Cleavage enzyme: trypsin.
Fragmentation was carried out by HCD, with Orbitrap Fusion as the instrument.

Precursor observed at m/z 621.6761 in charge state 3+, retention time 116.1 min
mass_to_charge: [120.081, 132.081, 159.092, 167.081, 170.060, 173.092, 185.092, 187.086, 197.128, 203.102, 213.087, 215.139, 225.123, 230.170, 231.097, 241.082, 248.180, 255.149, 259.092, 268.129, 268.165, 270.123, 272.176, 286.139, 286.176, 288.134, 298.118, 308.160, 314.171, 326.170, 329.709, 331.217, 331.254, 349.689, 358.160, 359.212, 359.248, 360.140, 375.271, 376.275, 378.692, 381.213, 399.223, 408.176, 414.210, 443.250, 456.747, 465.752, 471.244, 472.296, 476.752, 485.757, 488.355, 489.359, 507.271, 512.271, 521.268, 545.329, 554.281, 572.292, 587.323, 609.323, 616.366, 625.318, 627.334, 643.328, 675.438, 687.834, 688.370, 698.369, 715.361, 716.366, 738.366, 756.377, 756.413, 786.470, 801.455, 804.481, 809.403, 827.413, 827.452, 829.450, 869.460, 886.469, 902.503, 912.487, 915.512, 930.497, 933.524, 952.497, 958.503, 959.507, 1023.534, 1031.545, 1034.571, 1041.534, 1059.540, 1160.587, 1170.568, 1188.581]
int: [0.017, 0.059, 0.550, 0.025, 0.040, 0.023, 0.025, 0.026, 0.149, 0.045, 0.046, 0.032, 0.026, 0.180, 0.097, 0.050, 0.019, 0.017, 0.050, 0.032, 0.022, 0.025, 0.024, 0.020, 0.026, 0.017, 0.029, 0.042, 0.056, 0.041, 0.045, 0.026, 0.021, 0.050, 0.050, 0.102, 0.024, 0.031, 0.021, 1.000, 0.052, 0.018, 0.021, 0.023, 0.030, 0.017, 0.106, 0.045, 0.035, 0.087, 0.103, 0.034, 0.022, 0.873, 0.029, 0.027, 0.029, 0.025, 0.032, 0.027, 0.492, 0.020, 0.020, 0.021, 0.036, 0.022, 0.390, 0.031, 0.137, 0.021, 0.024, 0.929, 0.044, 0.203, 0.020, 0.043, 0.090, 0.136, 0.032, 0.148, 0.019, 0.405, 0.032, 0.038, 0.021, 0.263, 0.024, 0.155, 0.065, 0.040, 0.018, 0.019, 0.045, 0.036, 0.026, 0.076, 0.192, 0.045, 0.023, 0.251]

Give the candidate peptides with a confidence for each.
(tmt)-ELDELTEEWLK(tmt) [99%]

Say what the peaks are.
| m/z | ion |
|---|---|
| 376.275 | y1 |
| 489.359 | y2 |
| 675.438 | y3 |
| 804.481 | y4 |
| 933.524 | y5 |
| 1034.571 | y6 |
| 359.212 | b1 |
| 472.296 | b2 |
| 587.323 | b3 |
| 716.366 | b4 |
| 829.450 | b5 |
| 930.497 | b6 |
| 1059.540 | b7 |
| 1188.581 | b8 |
| 359.248 | y1-NH3 |
| 329.709 | y3-NH3^2+ |
| 786.470 | y4-H2O |
| 915.512 | y5-H2O |
| 912.487 | b6-H2O |
| 1041.534 | b7-H2O |
| 1170.568 | b8-H2O |
| 331.217 | a1 |
| 688.370 | a4 |
| 801.455 | a5 |
| 902.503 | a6 |
| 1031.545 | a7 |
| 1160.587 | a8 |
| 197.128 | internal-LT-H2O |
| 203.102 | internal-TE-CO |
| 213.087 | internal-TE-H2O |
| 215.139 | internal-LT |
| 231.097 | internal-TE |
| 241.082 | internal-EE-H2O |
| 259.092 | internal-EE |
| 358.160 | internal-LDE |
| 360.140 | internal-TEE |
| 471.244 | internal-LDEL |
| 159.092 | Imm-W |
| 230.170 | intact tag |

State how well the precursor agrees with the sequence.
Expected m/z 621.6766; deviation -0.8 ppm.